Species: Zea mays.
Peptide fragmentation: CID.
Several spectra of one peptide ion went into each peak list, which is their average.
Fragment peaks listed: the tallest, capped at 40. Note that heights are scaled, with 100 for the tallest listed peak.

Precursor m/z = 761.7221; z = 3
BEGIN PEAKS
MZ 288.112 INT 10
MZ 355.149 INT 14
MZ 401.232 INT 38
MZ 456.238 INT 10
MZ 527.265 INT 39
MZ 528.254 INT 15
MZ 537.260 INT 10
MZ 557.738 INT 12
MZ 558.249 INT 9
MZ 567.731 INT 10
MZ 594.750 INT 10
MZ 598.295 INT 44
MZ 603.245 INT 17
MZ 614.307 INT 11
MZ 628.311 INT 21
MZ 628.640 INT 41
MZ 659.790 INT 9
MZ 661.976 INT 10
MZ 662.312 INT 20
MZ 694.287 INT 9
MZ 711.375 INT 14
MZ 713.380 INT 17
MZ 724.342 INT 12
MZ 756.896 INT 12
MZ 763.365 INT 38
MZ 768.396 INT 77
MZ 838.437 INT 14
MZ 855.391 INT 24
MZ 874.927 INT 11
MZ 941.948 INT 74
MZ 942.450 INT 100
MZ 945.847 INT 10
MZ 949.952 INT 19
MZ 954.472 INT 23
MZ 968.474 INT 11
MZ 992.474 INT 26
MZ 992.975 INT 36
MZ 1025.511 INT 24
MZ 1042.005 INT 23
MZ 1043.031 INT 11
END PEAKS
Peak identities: 942.450 (y17^2+ iso1), 768.396 (y8), 941.948 (y17^2+), 598.295 (y6), 527.265 (y5), 401.232 (b4), 992.975 (y18^2+ iso1), 992.474 (y18^2+), 1025.511 (y10), 1042.005 (y19^2+), 954.472 (y9), 662.312 (y18^3+ iso1), 355.149 (PEQ internal), 711.375 (y7), 661.976 (y18^3+)
Best hit: TVVTPEQLNEFAWGLAASGHR
How sure: 99%
Mods: none
Formula: C102H155N29O31
Cleavages seen: 9 of 20
Stretches of unproven order: T1-V2, P5-F11, A17-R21